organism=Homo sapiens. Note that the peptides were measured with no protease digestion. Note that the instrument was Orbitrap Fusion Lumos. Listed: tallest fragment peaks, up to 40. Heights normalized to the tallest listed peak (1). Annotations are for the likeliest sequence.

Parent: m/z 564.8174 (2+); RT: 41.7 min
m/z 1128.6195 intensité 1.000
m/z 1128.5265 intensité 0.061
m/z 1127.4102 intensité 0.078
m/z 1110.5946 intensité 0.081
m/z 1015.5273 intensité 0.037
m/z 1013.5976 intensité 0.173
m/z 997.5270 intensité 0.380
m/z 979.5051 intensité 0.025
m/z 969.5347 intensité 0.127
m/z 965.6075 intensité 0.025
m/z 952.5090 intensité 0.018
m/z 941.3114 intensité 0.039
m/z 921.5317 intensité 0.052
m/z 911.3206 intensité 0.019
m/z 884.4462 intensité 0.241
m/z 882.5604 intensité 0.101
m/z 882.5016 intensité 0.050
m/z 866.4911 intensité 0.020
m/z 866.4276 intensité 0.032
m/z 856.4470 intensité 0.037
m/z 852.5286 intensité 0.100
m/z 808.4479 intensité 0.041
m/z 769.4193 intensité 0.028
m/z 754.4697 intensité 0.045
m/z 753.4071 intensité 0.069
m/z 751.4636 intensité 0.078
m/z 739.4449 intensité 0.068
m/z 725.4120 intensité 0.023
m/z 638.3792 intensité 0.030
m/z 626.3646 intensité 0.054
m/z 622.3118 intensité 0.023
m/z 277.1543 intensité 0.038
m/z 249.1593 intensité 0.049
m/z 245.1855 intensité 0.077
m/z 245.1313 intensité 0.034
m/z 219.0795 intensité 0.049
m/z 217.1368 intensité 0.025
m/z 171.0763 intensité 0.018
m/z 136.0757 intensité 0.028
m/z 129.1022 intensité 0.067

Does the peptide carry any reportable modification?
No modification to report.

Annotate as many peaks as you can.
y2 245.1855, y5 626.3646, y6 754.4697, y7 882.5604, y8 1013.5976, b6 753.4071, b7 884.4462, b8 997.5270, b5-18 622.3118, b7-18 866.4276, b8-18 979.5051, a2 219.0795, a6 725.4120, a7 856.4470, a8 969.5347, parent 1128.6195

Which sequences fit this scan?
DMKKHLMLL
Conf.: 99%